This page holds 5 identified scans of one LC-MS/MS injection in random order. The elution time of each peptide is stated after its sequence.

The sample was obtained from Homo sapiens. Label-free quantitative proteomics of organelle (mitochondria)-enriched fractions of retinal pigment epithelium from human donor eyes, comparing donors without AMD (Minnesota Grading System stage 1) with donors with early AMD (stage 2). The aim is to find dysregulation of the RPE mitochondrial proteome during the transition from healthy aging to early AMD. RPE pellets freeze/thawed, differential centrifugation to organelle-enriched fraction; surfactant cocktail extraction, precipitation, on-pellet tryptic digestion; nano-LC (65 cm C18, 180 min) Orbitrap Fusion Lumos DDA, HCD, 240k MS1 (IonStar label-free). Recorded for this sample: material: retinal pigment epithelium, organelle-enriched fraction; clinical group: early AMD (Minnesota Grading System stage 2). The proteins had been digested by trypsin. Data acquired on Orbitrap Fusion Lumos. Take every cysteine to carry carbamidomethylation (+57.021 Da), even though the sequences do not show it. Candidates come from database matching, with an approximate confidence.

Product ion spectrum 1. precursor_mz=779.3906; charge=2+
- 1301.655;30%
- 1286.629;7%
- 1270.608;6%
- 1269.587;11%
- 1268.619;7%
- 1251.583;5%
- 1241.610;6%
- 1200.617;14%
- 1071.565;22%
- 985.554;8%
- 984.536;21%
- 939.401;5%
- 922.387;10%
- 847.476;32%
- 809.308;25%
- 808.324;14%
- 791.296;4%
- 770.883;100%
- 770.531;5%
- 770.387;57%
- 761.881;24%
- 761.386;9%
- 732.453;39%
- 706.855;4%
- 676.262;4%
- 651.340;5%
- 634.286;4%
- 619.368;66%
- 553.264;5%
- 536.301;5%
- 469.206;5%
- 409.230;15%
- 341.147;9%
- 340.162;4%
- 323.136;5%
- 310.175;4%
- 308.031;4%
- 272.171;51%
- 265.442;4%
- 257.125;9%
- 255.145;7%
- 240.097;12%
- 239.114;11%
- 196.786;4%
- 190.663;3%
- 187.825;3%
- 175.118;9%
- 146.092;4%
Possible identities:
1. QQTESHDLPLHPR 99%
Fragment annotation:
y1	175.12
y2	272.17
y3	409.23
y5	619.37
y6	732.45
y7	847.48
y8	984.54
y9	1071.57
y10	1200.62
y11	1301.66
y11++	651.34
b2	257.13
b8	939.40
b11	1286.63
y2-NH3	255.15
y12-NH3++	706.86
b2-H2O	239.11
b2-NH3	240.10
b3-H2O	340.16
b3-NH3	341.15
b4-H2O	469.21
b7-H2O	808.32
b7-NH3	809.31
b8-NH3	922.39
b11-H2O	1268.62
b11-NH3	1269.59
precursor-H2O++	770.39
precursor-NH3++	770.88
tR = 26.4 min

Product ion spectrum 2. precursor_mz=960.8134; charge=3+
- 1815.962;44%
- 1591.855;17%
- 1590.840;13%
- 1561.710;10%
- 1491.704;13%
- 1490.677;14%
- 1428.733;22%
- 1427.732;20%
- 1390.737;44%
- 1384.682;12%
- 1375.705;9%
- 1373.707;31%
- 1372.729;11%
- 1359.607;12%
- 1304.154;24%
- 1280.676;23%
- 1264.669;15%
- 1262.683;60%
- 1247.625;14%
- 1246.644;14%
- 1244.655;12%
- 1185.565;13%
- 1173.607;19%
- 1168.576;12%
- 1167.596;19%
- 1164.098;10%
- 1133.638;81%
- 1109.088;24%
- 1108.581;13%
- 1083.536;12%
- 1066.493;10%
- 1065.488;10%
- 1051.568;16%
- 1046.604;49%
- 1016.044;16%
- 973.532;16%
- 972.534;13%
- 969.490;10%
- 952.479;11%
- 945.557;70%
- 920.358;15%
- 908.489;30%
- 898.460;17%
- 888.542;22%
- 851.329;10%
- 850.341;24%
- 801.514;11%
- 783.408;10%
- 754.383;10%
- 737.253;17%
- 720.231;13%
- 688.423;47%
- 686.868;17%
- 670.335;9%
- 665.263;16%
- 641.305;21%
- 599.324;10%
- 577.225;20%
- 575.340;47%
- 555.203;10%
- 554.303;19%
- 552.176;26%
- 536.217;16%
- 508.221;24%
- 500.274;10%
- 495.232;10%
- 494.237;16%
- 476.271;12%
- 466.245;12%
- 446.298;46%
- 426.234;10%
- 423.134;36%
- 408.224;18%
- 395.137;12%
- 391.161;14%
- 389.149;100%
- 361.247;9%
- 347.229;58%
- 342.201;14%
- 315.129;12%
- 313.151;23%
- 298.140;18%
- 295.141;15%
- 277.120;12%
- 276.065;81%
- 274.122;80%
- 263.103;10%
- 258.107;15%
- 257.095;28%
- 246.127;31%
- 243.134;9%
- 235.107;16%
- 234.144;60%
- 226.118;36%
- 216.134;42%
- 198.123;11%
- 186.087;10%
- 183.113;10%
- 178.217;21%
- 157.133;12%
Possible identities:
1. ICDFENASKPQSIQESTGSIIEVLSK 99%
Fragment annotation:
y2	234.14
y3	347.23
y4	446.30
y5	575.34
y6	688.42
y7	801.51
y8	888.54
y9	945.56
y10	1046.60
y11	1133.64
y12	1262.68
y13	1390.74
y15	1590.84
y17	1815.96
y17++	908.49
y18++	972.53
y19++	1016.04
y20++	1051.57
y21++	1108.58
y23++	1246.64
y24++	1304.15
b2	274.12
b3	389.15
b4	536.22
b5	665.26
b7	850.34
b13	1490.68
y2-H2O	216.13
y12-H2O	1244.66
y13-H2O	1372.73
y13-NH3	1373.71
y13-H2O++	686.87
y22-H2O++	1164.10
b8-NH3	920.36
b12-H2O	1359.61
a2	246.13
a4	508.22
internal NA	186.09
internal PQ-CO	198.12
internal PQ	226.12
internal DF-CO	235.11
internal IE	243.13
internal QE	258.11
internal DF	263.10
internal CD	276.07
internal FE	277.12
internal PQS-H2O	295.14
internal PQS	313.15
internal ENA	315.13
internal IEV	342.20
internal FEN	391.16
internal CDF	423.13
internal PQSI	426.23
internal CDFE	552.18
y21++ 13C	1109.09
y15 13C	1591.86
Probable second peptide in the scan: LNEHFLNTTDFLDTIK [z=2] - y3 361.25, y4 476.27, b4 494.24, b5 641.31, b6 754.38, y11 1280.68, y12 1427.73
tR = 112.8 min

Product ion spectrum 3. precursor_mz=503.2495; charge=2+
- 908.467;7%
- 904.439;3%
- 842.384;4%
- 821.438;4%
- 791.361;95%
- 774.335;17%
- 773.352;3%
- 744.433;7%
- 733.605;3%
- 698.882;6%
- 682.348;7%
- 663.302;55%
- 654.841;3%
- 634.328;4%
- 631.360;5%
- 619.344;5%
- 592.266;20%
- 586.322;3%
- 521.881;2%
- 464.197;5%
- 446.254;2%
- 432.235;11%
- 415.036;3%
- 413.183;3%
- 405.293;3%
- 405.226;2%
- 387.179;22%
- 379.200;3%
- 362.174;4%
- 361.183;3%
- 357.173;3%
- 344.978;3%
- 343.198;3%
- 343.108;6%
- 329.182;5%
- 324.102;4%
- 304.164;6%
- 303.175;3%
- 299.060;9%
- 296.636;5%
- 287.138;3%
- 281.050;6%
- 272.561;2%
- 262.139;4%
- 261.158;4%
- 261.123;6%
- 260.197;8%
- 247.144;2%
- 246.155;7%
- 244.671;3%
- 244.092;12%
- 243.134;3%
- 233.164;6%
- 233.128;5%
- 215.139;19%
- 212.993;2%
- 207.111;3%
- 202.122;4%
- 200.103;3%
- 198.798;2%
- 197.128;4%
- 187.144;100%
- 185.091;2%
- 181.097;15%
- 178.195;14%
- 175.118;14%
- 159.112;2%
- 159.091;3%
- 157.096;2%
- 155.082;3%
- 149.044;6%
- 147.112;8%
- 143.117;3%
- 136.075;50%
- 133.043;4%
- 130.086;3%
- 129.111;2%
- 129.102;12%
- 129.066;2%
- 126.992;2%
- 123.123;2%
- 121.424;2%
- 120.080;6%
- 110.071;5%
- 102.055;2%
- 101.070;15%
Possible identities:
1. TLQACWAR 99%
Fragment annotation:
y1	175.12
y2	246.16
y3	432.24
y4	592.27
y4++	296.64
y5	663.30
y6	791.36
y7	904.44
b2	215.14
b3	343.20
y6-NH3	774.34
b2-H2O	197.13
a2	187.14
internal QA	200.10
immonium Q	101.07
immonium C(cam)	133.04
immonium W	159.09
tR = 39.7 min

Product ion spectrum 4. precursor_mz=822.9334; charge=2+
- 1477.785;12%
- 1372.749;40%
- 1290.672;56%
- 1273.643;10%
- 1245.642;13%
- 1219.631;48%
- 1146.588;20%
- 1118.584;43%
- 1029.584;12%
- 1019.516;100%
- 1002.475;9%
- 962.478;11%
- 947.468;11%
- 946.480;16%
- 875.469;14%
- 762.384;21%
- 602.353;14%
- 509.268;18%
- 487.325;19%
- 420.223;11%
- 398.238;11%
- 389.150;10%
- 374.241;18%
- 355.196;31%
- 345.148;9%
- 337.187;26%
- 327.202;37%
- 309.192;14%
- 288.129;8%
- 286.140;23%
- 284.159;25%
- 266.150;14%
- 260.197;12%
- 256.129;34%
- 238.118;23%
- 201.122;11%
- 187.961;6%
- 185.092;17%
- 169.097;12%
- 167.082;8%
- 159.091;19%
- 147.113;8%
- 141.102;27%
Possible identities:
1. APSVATVGSICDLNLK 99%
Fragment annotation:
y1	147.11
y2	260.20
y3	374.24
y4	487.33
y5	602.35
y6	762.38
y7	875.47
y9	1019.52
y10	1118.58
y11	1219.63
y12	1290.67
b2	169.10
b3	256.13
b4	355.20
y9-NH3	1002.48
y12-NH3	1273.64
b3-H2O	238.12
b4-H2O	337.19
b6-H2O	509.27
a2	141.10
a4	327.20
internal PS-H2O	167.08
internal PS	185.09
internal TV	201.12
internal PSV-H2O	266.15
internal PSV	284.16
internal ICD	389.15
tR = 89.2 min

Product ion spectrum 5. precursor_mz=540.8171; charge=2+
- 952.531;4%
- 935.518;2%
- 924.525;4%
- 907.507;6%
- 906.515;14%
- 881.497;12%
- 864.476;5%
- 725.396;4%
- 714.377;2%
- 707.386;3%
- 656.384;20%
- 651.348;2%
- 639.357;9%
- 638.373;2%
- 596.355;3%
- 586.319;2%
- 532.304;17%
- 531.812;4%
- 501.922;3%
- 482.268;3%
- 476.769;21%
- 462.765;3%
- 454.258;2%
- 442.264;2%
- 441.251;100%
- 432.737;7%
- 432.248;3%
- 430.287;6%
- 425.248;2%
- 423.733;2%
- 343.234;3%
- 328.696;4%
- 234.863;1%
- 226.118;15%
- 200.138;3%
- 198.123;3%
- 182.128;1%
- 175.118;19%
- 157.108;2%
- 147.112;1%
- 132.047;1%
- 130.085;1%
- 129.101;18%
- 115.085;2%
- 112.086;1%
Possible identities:
1. KAPQPEVRR 98%
Fragment annotation:
y1	175.12
y3	430.29
y5	656.38
y5++	328.70
y7	881.50
y7++	441.25
y8	952.53
y8++	476.77
b2	200.14
b4	425.25
b6	651.35
b8	906.52
y1-H2O	157.11
y5-H2O	638.37
y5-NH3	639.36
y7-NH3	864.48
y7-H2O++	432.25
y7-NH3++	432.74
b2-H2O	182.13
precursor-H2O++	531.81
precursor-NH3++	532.30
internal PQ-CO	198.12
internal PQ	226.12
internal PEVR	482.27
internal PQPEVR	707.39
immonium R-NH3	112.09
tR = 20.6 min